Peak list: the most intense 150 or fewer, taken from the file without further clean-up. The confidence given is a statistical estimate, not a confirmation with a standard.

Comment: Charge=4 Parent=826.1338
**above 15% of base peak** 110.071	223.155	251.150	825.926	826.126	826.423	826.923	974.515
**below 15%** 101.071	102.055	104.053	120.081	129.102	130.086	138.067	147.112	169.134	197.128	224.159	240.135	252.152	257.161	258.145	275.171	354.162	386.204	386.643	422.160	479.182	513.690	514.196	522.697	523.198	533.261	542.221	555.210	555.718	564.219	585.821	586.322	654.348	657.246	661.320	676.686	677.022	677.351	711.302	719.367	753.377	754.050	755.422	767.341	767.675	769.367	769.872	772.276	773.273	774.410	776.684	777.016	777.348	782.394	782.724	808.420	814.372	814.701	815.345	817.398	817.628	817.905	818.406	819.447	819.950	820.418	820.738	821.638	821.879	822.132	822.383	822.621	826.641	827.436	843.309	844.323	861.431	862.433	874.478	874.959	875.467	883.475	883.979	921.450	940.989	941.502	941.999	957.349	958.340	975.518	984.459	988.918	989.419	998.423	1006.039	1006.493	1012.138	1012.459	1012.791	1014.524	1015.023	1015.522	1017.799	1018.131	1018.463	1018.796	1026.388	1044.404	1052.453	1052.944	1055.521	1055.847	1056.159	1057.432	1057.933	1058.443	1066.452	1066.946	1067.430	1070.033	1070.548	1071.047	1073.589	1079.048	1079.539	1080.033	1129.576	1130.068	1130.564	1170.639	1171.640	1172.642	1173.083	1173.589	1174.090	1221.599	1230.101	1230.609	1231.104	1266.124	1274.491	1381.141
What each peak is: 101.071 (imm Q); 102.055 (imm E); 104.053 (imm M); 110.071 (imm H); 120.081 (imm F); 129.102 (y1-H2O); 130.086 (y1-NH3); 147.112 (y1); 169.134 (int(PV-CO)); 197.128 (int(PV)); 223.155 (a2); 224.159 (a2+i); 251.150 (b2); 252.152 (b2+i); 257.161 (y2-H2O); 258.145 (y2-NH3); 275.171 (y2); 354.162 (b3); 386.204 (y3-H2O); 386.643 (b7^2); 422.160 (b8^2); 479.182 (b9^2); 513.690 (b10-H2O^2); 514.196 (b10-H2O^2+i); 522.697 (b10^2); 523.198 (b10^2+i); 533.261 (y4); 542.221 (b5); 564.219 (b11-H2O^2); 585.821 (y10^2); 586.322 (y10^2+i); 654.348 (y11^2); 657.246 (b6); 661.320 (y5); 676.686 (y17^3); 677.022 (y17^3+i); 677.351 (y17^3+2i); 711.302 (b19^3); 753.377 (y19^3); 772.276 (b7); 773.273 (b7+i); 774.410 (y6); 776.684 (b21^3); 777.016 (b21^3+i); 777.348 (b21^3+2i); 782.394 (y20^3); 782.724 (y20^3+i); 814.372 (b22^3); 814.701 (b22^3+i); 819.447 (y14^2); 819.950 (y14^2+i); 820.418 (y21^3); 821.638 (precursor-H2O^4); 821.879 (precursor-NH3^4); 822.132 (precursor-NH3^4+i); 822.383 (precursor-NH3^4+2i); 843.309 (b8); 861.431 (y7); 862.433 (y7+i); 874.478 (y15-H2O^2); 874.959 (y15-NH3^2); 875.467 (y15-NH3^2+i); 883.475 (y15^2); 883.979 (y15^2+i); 940.989 (y16^2); 957.349 (b9); 974.515 (y8); 975.518 (y8+i); 988.918 (b18-H2O^2); 989.419 (b18-H2O^2+i); 1014.524 (y17^2); 1015.023 (y17^2+i); 1015.522 (y17^2+2i); 1017.799 (y27^3); 1018.131 (y27^3+i); 1018.463 (y27^3+2i); 1018.796 (y27^3+3i); 1026.388 (b10-H2O); 1044.404 (b10); 1052.453 (b28^3); 1057.432 (b19-H2O^2); 1057.933 (b19-H2O^2+i); 1058.443 (b19-H2O^2+2i); 1066.452 (b19^2); 1066.946 (b19^2+i); 1070.033 (y18-H2O^2); 1070.548 (y18-NH3^2); 1071.047 (y18-NH3^2+i); 1073.589 (y9); 1079.048 (y18^2); 1129.576 (y19^2); 1130.068 (y19^2+i); 1130.564 (y19^2+2i); 1170.639 (y10); 1171.640 (y10+i); 1172.642 (y10+2i); 1173.083 (y20^2); 1173.589 (y20^2+i); 1174.090 (y20^2+2i); 1221.599 (y21-NH3^2); 1230.101 (y21^2); 1230.609 (y21^2+i); 1231.104 (y21^2+2i); 1274.491 (b12)
Match: HICGMDDANSTEFDQKTTHPVISLQEEQK
Confidence in the match: 0.99
Other candidates: nothing close
Modified residues: none
Chemical formula: C138H217N39O51S2
Theoretical neutral mass: 3300.5027 Da
Precursor mass error: +1.0 ppm
Explained intensity: 61%
Cleavages seen: 23 of 28
Protein match: CTP synthase (pyrG, B2ULX0)
Protein positions: 394-422
Protein's organism: Akkermansia muciniphila
Observed mass: 3300.506 Da
Order not fixed by the main ion series: H1-I2, G4-M5, K16-T18

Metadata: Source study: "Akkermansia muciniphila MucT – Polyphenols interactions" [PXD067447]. Sample origin: Akkermansia muciniphila ATCC BAA-835. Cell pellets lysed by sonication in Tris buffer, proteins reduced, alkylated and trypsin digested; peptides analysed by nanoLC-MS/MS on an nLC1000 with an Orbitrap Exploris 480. Digestion enzyme: trypsin. Fragment spectra were generated by HCD and measured on Orbitrap Exploris 480.